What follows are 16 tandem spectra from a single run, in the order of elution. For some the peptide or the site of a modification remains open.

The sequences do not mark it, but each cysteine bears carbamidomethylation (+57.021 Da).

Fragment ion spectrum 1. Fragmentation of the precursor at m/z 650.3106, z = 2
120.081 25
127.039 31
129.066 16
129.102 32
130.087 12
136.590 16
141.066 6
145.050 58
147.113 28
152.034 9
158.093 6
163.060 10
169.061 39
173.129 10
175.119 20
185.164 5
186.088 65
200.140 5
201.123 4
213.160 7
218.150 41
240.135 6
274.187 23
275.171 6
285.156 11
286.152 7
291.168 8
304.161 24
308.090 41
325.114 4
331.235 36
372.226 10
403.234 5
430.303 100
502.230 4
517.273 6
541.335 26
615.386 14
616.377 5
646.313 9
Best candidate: none found

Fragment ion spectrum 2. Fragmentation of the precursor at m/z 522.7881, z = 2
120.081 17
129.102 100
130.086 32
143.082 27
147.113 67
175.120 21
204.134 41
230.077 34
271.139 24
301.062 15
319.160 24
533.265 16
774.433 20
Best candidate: AAQLKEDAAK
Reliability: 90%
Also possible: none
Annotation: {"147.113": "y1", "774.433": "y7", "143.082": "b2", "271.139": "b3", "129.102": "y1-H2O", "130.086": "y1-NH3"}

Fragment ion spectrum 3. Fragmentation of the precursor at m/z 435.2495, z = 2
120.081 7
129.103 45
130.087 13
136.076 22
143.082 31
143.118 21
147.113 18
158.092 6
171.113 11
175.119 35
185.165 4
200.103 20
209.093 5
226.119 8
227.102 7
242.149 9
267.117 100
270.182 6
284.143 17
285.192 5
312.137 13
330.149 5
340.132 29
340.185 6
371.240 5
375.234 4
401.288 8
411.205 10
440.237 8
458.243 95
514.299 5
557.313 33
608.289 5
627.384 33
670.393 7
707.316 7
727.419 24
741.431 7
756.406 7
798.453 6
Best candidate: no reliable match

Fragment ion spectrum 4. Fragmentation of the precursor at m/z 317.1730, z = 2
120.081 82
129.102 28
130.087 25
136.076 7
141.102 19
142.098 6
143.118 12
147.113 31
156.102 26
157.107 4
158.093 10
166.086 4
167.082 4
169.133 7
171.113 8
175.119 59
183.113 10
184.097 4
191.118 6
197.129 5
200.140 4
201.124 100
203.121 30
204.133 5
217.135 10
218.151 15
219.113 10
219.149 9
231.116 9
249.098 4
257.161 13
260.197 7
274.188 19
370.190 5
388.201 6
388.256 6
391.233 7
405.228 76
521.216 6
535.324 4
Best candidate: unidentified

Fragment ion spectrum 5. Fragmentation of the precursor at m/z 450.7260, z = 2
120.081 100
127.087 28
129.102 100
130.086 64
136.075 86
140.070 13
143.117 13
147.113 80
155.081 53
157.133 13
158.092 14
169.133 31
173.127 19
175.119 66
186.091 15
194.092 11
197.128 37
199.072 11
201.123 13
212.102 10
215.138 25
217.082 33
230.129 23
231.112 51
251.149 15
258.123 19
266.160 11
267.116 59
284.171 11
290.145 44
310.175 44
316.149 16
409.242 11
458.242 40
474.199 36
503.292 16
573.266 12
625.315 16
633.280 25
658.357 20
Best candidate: unknown

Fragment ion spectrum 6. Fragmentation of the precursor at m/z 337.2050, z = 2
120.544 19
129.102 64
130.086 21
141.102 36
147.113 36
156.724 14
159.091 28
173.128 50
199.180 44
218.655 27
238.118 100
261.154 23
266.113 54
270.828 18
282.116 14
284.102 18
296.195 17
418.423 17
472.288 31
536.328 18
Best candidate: unknown

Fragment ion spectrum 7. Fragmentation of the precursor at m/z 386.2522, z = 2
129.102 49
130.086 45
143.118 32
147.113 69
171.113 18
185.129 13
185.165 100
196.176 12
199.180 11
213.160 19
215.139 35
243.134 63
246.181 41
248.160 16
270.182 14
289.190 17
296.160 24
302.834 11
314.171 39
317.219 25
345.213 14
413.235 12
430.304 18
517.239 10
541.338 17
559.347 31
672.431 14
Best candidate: VIEIAVK
Reliability: 98%
Also possible: none
Annotation: {"147.113": "y1", "246.181": "y2", "317.219": "y3", "430.304": "y4", "559.347": "y5", "672.431": "y6", "213.160": "b2", "129.102": "y1-H2O", "130.086": "y1-NH3", "541.338": "y5-H2O", "185.165": "a2", "143.118": "internal AV-CO", "171.113": "internal AV", "185.129": "internal IA", "215.139": "internal IE-CO", "243.134": "internal IE", "296.160": "internal EIA-H2O", "314.171": "internal EIA"}

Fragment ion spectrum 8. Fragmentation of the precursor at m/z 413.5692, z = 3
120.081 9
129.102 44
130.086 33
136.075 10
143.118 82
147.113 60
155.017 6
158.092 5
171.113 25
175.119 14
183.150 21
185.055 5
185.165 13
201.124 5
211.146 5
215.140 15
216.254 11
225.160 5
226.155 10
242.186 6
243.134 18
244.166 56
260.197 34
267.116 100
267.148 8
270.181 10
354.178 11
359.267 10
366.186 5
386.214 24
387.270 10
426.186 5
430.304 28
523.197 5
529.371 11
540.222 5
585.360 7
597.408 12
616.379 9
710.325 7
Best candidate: no peptide assigned

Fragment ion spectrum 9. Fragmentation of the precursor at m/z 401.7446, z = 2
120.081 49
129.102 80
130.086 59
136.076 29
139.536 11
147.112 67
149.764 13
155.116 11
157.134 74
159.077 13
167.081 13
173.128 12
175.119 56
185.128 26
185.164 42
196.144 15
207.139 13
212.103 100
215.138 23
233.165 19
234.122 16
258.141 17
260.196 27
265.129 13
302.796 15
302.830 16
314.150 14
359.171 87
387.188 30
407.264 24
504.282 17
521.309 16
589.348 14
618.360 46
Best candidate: LAPNFLK
Reliability: 90%
Also possible: none
Annotation: {"147.112": "y1", "260.196": "y2", "407.264": "y3", "521.309": "y4", "618.360": "y5", "185.128": "b2", "129.102": "y1-H2O", "130.086": "y1-NH3", "504.282": "y4-NH3", "157.134": "a2", "359.171": "internal PNF", "120.081": "immonium F"}

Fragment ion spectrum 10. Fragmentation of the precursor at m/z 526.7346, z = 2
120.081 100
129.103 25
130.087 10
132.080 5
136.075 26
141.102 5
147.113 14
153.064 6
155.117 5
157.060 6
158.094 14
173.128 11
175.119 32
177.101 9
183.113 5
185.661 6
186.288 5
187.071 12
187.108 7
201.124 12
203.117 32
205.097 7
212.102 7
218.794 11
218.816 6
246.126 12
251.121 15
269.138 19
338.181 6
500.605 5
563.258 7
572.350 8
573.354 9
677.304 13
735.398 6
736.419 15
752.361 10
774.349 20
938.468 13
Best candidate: FMPNWSDR
Reliability: 80%
Also possible: none
Annotation: {"175.119": "y1", "563.258": "y4", "677.304": "y5", "774.349": "y6", "158.094": "y1-NH3", "251.121": "a2", "120.081": "immonium F"}

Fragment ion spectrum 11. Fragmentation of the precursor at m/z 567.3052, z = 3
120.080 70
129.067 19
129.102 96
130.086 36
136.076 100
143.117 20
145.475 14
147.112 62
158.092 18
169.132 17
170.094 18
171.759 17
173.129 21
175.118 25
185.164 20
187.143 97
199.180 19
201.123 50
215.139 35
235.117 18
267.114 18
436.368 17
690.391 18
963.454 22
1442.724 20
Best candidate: no confident match

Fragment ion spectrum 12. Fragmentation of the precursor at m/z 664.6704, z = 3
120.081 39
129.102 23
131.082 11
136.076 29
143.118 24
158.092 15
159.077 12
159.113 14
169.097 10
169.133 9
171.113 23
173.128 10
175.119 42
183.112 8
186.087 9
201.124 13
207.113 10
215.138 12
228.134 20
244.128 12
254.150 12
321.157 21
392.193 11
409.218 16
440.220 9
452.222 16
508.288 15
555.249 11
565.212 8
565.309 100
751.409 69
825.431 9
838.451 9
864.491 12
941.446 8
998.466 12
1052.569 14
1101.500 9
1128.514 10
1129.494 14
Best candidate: not identified

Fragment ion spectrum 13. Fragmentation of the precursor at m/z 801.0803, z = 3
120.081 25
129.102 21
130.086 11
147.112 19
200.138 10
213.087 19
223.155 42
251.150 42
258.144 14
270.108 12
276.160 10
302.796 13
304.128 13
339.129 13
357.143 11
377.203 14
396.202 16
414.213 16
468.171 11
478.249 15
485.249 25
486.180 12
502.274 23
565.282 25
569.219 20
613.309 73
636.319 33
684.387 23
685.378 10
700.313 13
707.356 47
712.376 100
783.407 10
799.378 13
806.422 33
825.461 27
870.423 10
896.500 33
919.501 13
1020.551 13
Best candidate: not identified

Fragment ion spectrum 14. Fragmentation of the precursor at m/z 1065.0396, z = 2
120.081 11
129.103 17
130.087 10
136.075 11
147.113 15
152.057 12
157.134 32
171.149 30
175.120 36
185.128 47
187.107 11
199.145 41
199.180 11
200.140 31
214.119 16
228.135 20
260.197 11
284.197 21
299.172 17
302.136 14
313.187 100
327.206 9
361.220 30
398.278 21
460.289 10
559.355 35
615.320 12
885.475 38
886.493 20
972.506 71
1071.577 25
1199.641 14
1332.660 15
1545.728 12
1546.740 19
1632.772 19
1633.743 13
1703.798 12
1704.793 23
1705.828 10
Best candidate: not identified

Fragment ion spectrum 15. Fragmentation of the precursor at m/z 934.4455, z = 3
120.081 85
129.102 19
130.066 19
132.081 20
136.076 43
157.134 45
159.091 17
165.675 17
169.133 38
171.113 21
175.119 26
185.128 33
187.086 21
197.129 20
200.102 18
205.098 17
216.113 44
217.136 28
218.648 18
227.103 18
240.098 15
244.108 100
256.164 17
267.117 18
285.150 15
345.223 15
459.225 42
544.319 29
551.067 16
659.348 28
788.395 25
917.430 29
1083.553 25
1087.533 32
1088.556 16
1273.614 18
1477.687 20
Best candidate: unknown
Part of the spectrum fits: GWLPVFDFAYQGFANGLEEDAQGLR (3+, m/z 934.12): y1 175.119, b2 244.108, y3 345.223, y5 544.319, y6 659.348, y7 788.395, y8 917.430, y10 1087.533

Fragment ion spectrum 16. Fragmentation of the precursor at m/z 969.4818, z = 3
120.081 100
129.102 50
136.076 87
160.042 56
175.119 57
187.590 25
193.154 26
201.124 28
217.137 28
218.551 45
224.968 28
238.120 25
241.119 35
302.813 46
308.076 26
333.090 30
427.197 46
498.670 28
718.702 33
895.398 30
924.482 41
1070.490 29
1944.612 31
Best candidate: unidentified

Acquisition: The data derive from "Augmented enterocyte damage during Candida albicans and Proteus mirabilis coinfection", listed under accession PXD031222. The study covers Candida albicans and Proteus mirabilis HI4320. Sample conditions: strain: HI4320; medium: KBM cell culture medium; treatment: none (unconditioned medium); time: 5 h. The peptides come from proteins digested with trypsin. These spectra were measured on Q Exactive HF.